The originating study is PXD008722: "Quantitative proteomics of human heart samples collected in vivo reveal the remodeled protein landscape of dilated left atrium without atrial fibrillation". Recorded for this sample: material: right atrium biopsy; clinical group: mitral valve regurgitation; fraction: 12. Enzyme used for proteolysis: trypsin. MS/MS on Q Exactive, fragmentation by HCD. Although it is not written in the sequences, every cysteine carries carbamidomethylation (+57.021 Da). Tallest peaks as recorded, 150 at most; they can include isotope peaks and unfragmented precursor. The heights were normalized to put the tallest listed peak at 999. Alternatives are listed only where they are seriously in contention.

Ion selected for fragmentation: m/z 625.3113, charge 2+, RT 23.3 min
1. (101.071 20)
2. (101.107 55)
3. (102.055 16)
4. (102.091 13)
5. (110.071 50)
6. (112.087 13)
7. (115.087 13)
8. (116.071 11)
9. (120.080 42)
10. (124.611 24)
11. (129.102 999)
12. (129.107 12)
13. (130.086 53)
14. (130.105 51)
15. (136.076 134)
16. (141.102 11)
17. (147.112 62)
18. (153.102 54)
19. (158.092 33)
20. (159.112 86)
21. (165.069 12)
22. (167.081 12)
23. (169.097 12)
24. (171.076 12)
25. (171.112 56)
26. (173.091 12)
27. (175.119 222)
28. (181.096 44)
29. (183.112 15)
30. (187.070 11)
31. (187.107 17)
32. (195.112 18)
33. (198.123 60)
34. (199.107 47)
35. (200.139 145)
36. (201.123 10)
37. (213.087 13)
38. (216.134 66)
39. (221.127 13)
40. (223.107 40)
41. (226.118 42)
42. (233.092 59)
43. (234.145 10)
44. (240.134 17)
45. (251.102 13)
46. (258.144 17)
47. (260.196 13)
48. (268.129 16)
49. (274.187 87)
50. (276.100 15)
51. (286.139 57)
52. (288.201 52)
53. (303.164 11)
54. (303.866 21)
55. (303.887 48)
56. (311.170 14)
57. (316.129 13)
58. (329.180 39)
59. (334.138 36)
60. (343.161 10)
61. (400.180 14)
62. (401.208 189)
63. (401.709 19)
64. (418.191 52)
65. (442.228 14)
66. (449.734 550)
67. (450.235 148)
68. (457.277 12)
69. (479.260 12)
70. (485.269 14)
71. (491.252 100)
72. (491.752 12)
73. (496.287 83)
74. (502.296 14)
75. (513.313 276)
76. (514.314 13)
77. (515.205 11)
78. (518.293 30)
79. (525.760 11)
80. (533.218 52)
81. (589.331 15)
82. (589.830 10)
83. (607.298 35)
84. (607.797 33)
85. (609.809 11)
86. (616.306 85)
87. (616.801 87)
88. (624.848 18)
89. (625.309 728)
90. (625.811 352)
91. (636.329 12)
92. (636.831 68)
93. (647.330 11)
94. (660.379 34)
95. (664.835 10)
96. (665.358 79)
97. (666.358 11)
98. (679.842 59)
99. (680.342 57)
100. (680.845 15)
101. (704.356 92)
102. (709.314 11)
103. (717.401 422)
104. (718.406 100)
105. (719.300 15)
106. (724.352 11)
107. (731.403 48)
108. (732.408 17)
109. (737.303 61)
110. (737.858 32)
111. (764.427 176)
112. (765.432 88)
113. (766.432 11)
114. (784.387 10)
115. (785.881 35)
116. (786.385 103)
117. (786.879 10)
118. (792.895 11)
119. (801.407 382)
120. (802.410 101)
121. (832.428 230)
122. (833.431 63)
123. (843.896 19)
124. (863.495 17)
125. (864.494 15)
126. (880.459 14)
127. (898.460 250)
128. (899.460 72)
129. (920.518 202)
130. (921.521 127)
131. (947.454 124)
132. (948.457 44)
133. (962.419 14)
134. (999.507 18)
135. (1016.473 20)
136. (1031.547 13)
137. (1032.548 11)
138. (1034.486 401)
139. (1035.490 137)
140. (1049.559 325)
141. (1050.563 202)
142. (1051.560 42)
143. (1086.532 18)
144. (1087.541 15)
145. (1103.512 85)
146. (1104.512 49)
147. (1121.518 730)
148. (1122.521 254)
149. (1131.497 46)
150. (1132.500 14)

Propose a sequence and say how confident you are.
KSSDDGFPQIR [99%]

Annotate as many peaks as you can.
y1 (175.119); y2 (288.201); y4 (513.313); y5 (660.379); y6 (717.401); y7 (832.428); y8 (947.454); y9 (1034.486); y10 (1121.518); b2 (216.134); b3 (303.164); b4 (418.191); b5 (533.218); b7 (737.303); b9 (962.419); y1-NH3 (158.092); y4-NH3 (496.287); y9-H2O (1016.473); y10-H2O (1103.512); b2-H2O (198.123); b2-NH3 (199.107); b3-NH3 (286.139); b4-H2O (400.180); b5-H2O (515.205); b7-H2O (719.300); a1 (101.107); a7 (709.314); precursor-H2O^2 (616.306); precursor-NH3^2 (616.801); precursor^2 (625.309); Imm-Q (101.071); Imm-R-NH3 (112.087); Imm-F (120.080); y4+i (514.314); precursor^2+i (625.811); y6+i (718.406); y7+i (833.431); y8+i (948.457); y9+i (1035.490); y10-H2O+i (1104.512); y10+i (1122.521)
Probably co-isolated: AKEGVVYVEVR/2 at m/z 624.85, with b2 (200.139); y2 (274.187); b3 (329.180); b5 (485.269); y4 (502.296); y5 (665.358); y6 (764.427); y7 (863.495); y8 (920.518); y9 (1049.559)